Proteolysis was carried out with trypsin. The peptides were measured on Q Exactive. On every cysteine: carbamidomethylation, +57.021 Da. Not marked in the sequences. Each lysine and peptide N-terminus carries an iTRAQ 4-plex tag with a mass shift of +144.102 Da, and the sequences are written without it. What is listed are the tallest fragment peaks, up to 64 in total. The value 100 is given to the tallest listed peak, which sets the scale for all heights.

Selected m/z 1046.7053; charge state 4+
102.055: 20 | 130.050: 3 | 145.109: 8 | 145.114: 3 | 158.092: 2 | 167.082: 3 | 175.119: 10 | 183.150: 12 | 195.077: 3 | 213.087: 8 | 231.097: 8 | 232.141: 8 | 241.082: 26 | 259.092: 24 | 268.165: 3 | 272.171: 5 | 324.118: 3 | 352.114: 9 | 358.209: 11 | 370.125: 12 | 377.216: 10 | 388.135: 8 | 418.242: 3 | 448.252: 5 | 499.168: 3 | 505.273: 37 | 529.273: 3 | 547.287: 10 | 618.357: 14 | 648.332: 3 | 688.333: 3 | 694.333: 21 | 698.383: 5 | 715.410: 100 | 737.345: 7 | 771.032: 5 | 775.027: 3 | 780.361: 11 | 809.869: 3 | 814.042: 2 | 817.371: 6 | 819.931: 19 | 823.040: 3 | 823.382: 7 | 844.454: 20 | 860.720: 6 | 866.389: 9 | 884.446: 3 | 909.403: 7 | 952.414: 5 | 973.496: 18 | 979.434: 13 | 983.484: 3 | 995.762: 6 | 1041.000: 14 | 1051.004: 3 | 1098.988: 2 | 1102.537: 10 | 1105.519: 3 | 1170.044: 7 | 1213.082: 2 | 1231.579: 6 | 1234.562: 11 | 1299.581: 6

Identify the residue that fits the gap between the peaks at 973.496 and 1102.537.
Spacing 129.041 -> glutamate (E), residue mass 129.043.

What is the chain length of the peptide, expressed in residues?
32 residues in total.

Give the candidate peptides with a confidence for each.
#1 SVSETSEDKKDEES[Phospho]DEEEEEEEEEEPLGATTR (very high, 98%)

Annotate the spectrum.
102.055 is imm(E); 145.109 is tag ion; 158.092 is y1-NH3; 175.119 is y1; 213.087 is internal ET-H2O; 231.097 is internal ET; 232.141 is b1; 241.082 is internal EE-H2O; 259.092 is internal EE; 268.165 is internal PLG; 358.209 is y7++; 370.125 is internal EEE-H2O; 377.216 is y3; 388.135 is internal EEE; 418.242 is b3; 448.252 is y4; 505.273 is y5; 529.273 is b4-H2O; 547.287 is b4; 618.357 is y6; 648.332 is b5; 698.383 is y7-NH3; 715.410 is y7; 819.931 is b11++; 844.454 is y8; 884.446 is b12++; 973.496 is y9; 979.434 is b8; 983.484 is b14-H3PO4++; 1041.000 is b15-H3PO4++; 1102.537 is y10; 1105.519 is b16-H3PO4++; 1170.044 is b17-H3PO4++; 1231.579 is y11; 1234.562 is b18-H3PO4++

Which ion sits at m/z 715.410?
m/z 715.410 is assigned as y7, that is, the last 7 residues (PLGATTR), charge 1+.

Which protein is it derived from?
Biorientation of chromosomes in cell division protein 1-like 1 (Bod1l, E9Q6J5), residues 2907 to 2938.